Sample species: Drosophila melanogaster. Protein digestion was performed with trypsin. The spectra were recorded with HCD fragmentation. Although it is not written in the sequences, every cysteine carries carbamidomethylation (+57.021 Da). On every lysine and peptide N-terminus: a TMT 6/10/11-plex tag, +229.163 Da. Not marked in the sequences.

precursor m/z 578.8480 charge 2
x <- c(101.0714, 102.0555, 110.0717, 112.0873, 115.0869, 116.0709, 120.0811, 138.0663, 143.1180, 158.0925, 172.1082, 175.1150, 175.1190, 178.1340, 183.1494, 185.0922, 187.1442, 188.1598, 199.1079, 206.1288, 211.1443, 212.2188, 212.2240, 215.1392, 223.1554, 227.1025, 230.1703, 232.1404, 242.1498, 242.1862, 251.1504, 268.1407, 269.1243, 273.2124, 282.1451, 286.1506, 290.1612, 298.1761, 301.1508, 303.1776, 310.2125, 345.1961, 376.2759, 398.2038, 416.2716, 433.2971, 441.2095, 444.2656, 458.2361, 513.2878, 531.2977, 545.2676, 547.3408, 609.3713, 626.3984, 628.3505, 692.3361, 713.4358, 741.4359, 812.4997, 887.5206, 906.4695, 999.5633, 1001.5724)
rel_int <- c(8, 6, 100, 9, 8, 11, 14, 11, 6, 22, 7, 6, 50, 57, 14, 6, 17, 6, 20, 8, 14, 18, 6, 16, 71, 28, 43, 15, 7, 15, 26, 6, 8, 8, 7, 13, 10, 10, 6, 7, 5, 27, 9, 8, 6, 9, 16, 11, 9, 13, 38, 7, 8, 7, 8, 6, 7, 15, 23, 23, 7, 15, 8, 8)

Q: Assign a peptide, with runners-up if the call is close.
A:
#1 DVSPLIQR (99%)

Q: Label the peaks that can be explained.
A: imm Q (101.0714), imm R-NH3 (112.0873), y1-NH3 (158.0925), y1 (175.1190), intact tag (230.1703), y2-NH3 (286.1506), internal-SPL (298.1761), y2 (303.1776), b1 (345.1961), a2 (416.2716), b2 (444.2656), b3-H2O (513.2878), b3 (531.2977), y5-NH3 (609.3713), y5 (626.3984), b4 (628.3505), y6 (713.4358), b5 (741.4359), y7 (812.4997)

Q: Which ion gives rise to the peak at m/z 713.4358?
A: m/z 713.4358 corresponds to y6, i.e. the last 6 residues (SPLIQR), charge 1+.

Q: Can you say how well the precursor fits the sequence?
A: Since the calculated m/z is 578.8480, the error works out to 0.0 ppm.

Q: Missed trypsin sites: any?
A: None.